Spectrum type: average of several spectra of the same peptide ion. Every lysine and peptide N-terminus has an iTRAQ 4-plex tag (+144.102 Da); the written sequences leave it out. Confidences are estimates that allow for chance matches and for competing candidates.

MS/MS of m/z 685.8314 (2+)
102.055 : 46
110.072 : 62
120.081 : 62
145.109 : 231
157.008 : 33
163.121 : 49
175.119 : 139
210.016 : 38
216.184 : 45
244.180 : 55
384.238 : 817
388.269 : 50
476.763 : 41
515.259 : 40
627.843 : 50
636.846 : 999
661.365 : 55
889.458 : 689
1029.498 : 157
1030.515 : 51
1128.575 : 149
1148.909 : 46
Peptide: VGT[Phospho]PMSLTGQR (prob. 0.65)
Assigned peaks:
  175.119 y1+ +R
  661.365 y6+
  889.458 y8+ +PM
  244.180 b1+ +V
  1029.498 y10-H3PO4+
  515.259 y10-H3PO4++
  384.238 b3-H3PO4+
  216.184 a1+
  636.846 p-H3PO4++
  145.109 intact tag
  1030.515 y10-H3PO4+ 13C

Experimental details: The sample was prepared from Mus musculus. Fragmentation was done with HCD.